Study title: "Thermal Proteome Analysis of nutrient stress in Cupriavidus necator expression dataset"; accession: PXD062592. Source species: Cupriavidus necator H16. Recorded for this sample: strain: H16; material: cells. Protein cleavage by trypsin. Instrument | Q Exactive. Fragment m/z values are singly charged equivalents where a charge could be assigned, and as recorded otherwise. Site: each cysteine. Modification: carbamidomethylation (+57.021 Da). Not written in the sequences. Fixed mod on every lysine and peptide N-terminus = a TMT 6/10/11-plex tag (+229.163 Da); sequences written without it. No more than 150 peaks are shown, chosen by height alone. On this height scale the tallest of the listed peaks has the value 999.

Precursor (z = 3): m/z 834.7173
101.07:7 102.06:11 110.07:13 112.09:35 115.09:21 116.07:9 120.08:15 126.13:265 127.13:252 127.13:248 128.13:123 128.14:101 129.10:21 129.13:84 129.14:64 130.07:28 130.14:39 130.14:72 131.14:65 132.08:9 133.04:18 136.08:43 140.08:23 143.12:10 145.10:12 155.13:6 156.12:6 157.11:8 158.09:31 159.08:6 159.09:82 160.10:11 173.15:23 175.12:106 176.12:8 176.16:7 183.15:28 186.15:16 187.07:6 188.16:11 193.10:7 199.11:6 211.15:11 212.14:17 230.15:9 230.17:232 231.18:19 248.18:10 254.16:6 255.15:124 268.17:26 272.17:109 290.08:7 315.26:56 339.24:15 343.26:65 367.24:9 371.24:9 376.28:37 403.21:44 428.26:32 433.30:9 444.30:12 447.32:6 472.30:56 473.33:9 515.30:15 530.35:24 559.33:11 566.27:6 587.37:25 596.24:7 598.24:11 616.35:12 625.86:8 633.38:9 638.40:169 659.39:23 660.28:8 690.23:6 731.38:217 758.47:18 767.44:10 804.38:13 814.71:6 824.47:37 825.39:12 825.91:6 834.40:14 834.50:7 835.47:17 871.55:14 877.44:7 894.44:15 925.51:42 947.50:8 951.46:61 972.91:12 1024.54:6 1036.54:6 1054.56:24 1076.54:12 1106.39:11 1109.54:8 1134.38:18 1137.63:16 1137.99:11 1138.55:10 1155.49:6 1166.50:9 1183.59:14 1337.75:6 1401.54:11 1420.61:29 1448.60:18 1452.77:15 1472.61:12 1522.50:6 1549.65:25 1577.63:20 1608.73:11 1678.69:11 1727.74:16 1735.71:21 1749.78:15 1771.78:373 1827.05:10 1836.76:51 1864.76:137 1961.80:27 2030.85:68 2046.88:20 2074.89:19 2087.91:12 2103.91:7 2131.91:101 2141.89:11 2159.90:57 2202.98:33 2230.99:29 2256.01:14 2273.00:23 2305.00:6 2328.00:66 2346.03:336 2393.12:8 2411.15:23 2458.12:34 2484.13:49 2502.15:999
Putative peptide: IESGDYGWCEETGEPIGVPR and a sodium ion in place of a proton (+21.982 Da), position not fixed by the fragments
Estimated confidence: probable, 90%
Marked peaks:
- Imm-E, 102.06
- Imm-R-NH3, 112.09
- reporter ion, 126.13
- reporter ion, 127.13
- reporter ion, 127.13
- reporter ion, 128.13
- reporter ion, 128.14
- reporter ion, 129.13
- reporter ion, 129.14
- reporter ion, 130.14
- reporter ion, 130.14
- reporter ion, 131.14
- Imm-C(cam), 133.04
- Imm-Y, 136.08
- y1-H2O, 157.11
- y1-NH3, 158.09
- int TG, 159.08
- Imm-W, 159.09
- Imm-W 13C, 160.10
- y1, 175.12
- y1 13C, 176.12
- int PI-CO, 183.15
- int GE, 187.07
- int PI, 211.15
- cleaved tag, 230.17
- cleaved tag 13C, 231.18
- y2-H2O, 254.16
- y2-NH3, 255.15
- int PIG, 268.17
- y2, 272.17
- a1, 315.26
- b1, 343.26
- int PIGV, 367.24
- y3, 371.24
- y4, 428.26
- a2, 444.30
- b2, 472.30
- b3, 559.33
- b4, 616.35
- y6, 638.40
- b5, 731.38
- y7, 767.44
- y8, 824.47
- b6, 894.44
- y9, 925.51
- b7, 951.46
- y10-H2O, 1036.54
- y10, 1054.56
- a10, 1420.61
- b10, 1448.60
- a11, 1549.65
- b11, 1577.63
- y14, 1608.73
- b12, 1678.69
- b13, 1735.71
- y15, 1771.78
- a14, 1836.76
- b14, 1864.76
- b15, 1961.80
- y18, 2030.85
- b16, 2074.89
- a17, 2103.91
- b17, 2131.91
- y19-H2O, 2141.89
- y19, 2159.90
- a18, 2202.98
- b18, 2230.99
- precursor, 2502.15